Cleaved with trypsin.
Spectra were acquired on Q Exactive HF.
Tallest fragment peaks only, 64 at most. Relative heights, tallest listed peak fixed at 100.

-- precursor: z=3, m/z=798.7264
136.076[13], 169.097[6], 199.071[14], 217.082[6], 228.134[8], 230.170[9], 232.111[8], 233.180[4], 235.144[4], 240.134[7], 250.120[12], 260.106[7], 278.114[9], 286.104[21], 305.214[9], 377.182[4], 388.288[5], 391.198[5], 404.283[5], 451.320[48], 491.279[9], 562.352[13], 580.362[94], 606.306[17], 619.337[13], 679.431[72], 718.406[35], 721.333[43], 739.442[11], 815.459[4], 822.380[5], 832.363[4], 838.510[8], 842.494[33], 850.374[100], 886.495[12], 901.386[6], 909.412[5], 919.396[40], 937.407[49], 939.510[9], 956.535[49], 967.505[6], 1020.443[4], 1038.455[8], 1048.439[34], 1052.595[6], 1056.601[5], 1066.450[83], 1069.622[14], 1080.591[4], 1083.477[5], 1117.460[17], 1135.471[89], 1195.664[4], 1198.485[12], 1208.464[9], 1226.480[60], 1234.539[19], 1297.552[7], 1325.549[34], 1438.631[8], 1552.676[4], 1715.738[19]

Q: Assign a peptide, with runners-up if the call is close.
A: (+304.21)-GEDDESEC(+57.02)VINYVEK(+304.21)
Confidence in the match: almost certain

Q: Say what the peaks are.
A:
451.32 y1
580.36 y2
679.43 y3
842.49 y4
956.54 y5
1069.62 y6
491.28 b2
606.31 b3
721.33 b4
850.37 b5
937.41 b6
1066.45 b7
1226.48 b8
1325.55 b9
1438.63 b10
1552.68 b11
1715.74 b12
562.35 y2-H2O
939.51 y5-NH3
1052.60 y6-NH3
832.36 b5-H2O
919.40 b6-H2O
1048.44 b7-H2O
1208.46 b8-H2O
822.38 a5
909.41 a6
1038.46 a7
1198.49 a8
1297.55 a9
199.07 internal ES-H2O
217.08 internal ES
228.13 internal IN
232.11 internal C(+57.02)V-CO
250.12 internal NY-CO
260.11 internal C(+57.02)V
278.11 internal NY
377.18 internal NYV
391.20 internal INY
136.08 imm Y
305.21 intact tag

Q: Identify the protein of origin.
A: Cytosolic 10-formyltetrahydrofolate dehydrogenase (Aldh1l1, P28037), residues 397 to 411.